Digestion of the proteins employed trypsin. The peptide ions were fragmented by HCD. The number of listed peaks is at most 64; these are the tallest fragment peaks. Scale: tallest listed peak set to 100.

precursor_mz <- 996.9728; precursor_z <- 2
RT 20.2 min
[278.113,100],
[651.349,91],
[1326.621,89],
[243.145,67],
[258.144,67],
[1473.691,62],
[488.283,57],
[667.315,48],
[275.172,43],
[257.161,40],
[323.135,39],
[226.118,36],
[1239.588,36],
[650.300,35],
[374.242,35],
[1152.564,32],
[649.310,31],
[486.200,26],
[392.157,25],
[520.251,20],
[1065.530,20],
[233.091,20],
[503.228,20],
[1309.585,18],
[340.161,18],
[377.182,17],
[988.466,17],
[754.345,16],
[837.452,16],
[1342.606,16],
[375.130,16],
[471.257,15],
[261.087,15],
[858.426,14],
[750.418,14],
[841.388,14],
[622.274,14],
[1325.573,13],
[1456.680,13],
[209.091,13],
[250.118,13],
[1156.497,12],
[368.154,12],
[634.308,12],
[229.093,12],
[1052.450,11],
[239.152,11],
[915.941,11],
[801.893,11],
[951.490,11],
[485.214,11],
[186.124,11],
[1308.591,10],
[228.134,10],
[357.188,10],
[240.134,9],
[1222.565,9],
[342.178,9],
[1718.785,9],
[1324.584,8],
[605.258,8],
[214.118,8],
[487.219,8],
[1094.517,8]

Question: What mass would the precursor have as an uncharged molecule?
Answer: The calculation (m/z − 1.00728) × 2 returns 1991.931 Da.

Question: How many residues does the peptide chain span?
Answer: Number of residues: 17.

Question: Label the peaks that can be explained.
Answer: y2+ +QK 275.172, y3+ +V 374.242, y4+ +N 488.283, y5+ +Y 651.349, y6+ +V 750.418, y7+ +S 837.452, y8+ +N 951.490, y9+ +N 1065.530, y10+ +S 1152.564, y11+ +S 1239.588, y12+ +S 1326.621, y13+ +F 1473.691, y15++ +NK 858.426, b2+ +YN 278.113, b3+ +N 392.157, b4+ +K 520.251, b5+ +F 667.315, b6+ +S 754.345, b7+ +S 841.388, b10+ +SNN 1156.497, b11++ +S 622.274, b12+ +V 1342.606, b15+ +YNV 1718.785, y2-H2O+ 257.161, y2-NH3+ 258.144, y4-NH3+ 471.257, y5-NH3+ 634.308, y11-NH3+ 1222.565, y12-NH3+ 1309.585, y13-NH3+ 1456.680, b2-NH3+ 261.087, b3-NH3+ 375.130, b4-NH3+ 503.228, b5-H2O+ 649.310, b5-NH3+ 650.300, b12-H2O+ 1324.584, b12-NH3+ 1325.573, a2+ 250.118, prec-NH3++ 988.466, internal-NV-CO 186.124, internal-NV 214.118, internal-VQ 228.134, internal-NN 229.093, internal-NK 243.145, internal-NVQ 342.178, internal-NNK 357.188, internal-VYN 377.182

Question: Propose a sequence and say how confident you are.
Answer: {"YNNKFSSSNNSVYNVQK": "99%"}

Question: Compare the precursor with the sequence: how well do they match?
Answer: Error -1.3 ppm vs. calculated m/z 996.9741.

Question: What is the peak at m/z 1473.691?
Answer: The peak at m/z 1473.691 comes from y13+, that is, the last 13 residues (FSSSNNSVYNVQK), charge 1+.

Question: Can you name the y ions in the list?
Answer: y2, y3, y4, y5, y6, y7, y8, y9, y10, y11, y12, y13 and y15.